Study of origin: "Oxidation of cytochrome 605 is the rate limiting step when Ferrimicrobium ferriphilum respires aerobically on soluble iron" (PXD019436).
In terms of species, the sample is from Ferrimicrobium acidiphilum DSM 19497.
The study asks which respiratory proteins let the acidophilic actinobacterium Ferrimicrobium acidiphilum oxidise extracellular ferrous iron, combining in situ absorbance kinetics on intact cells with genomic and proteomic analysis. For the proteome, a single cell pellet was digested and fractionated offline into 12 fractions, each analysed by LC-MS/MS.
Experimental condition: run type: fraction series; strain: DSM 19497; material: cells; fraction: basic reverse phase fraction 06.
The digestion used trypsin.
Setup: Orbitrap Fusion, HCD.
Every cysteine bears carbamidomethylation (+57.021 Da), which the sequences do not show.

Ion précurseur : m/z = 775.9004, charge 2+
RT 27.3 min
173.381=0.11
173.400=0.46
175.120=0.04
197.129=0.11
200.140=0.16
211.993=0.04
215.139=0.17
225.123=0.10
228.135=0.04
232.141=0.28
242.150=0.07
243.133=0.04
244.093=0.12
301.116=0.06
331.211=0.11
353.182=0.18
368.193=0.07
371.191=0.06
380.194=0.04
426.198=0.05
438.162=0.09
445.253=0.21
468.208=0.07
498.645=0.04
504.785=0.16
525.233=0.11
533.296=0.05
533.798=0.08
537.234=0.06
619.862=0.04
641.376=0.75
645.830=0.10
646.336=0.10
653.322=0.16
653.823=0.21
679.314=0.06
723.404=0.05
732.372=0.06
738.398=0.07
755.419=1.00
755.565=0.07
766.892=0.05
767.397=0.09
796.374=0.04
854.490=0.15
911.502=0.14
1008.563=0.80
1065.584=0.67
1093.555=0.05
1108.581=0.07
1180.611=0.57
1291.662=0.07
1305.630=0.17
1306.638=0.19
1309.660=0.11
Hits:
1. ELQDGPGVNPVNVGR [high]
Modified residues: none
Chemical formula: C65H107N21O23
Precursor mass error: +0.9 ppm
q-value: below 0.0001
Protein match: Glutathione-independent formaldehyde dehydrogenase (fdhA, A0A0D8FW21)
Taxon: Ferrimicrobium acidiphilum
Specificity: one end was not made by the enzyme
Annotation: 175.12 -> y1, 232.14 -> y2, 331.21 -> y3, 445.25 -> y4, 641.38 -> y6, 755.42 -> y7, 854.49 -> y8, 911.50 -> y9, 1008.56 -> y10, 504.79 -> y10^2, 1065.58 -> y11, 533.30 -> y11^2, 1180.61 -> y12, 243.13 -> b2, 371.19 -> b3, 738.40 -> y7-17, 645.83 -> y13-18^2, 225.12 -> b2-18, 353.18 -> b3-18, 468.21 -> b4-18, 525.23 -> b5-18, 215.14 -> a2, 766.89 -> parent-18^2, 767.40 -> parent-17^2, 197.13 -> internal PV, 242.15 -> internal LQ, 244.09 -> internal QD, 301.12 -> internal QDG, 368.19 -> internal PGVN, 646.34 -> y13-18^2+i